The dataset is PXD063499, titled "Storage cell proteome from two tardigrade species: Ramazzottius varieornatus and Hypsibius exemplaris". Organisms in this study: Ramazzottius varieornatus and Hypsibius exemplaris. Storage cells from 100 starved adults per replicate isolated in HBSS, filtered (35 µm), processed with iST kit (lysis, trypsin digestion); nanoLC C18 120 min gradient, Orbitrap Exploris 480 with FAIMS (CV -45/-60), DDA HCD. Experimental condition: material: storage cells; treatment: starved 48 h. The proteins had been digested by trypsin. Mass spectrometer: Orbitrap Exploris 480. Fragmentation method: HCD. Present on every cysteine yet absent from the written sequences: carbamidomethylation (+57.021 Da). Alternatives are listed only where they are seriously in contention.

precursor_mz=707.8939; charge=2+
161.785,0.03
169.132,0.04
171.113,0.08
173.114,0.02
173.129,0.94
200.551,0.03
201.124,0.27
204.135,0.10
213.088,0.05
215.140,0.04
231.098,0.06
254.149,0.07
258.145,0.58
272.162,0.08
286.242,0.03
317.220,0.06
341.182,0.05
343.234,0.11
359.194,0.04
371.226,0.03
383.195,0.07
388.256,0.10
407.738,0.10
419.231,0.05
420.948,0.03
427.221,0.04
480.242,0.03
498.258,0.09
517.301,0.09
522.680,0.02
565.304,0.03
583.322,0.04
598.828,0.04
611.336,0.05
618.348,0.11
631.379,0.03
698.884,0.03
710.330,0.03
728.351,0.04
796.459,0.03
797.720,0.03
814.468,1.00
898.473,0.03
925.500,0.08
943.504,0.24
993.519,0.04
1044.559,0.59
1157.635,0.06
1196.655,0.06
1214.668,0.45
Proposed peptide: SIGLTEPVTEALGK
Confidence in the match: 99%
Lower-ranked matches: nothing close
Theoretical neutral mass: 1413.7715 Da
Observed mass: 1413.773 Da
Residues whose order the peaks leave open: S1-I2, P7-V8, G13-K14
Matched peaks: 204.135 is y2 | 317.220 is y3 | 388.256 is y4 | 517.301 is y5 | 618.348 is y6 | 814.468 is y8 | 407.738 is y8++ | 943.504 is y9 | 1044.559 is y10 | 1157.635 is y11 | 1214.668 is y12 | 201.124 is b2 | 258.145 is b3 | 371.226 is b4 | 796.459 is y8-H2O | 925.500 is y9-H2O | 1196.655 is y12-H2O | 598.828 is y12-H2O++ | 173.129 is a2 | 343.234 is a4 | 698.884 is parent-H2O++ | 171.113 is IG internal | 213.088 is TE-H2O internal | 215.140 is LT internal | 231.098 is TE internal | 254.149 is GLT-H2O internal | 272.162 is GLT internal | 427.221 is TEPV internal | 498.258 is PVTEA internal | 611.336 is PVTEAL internal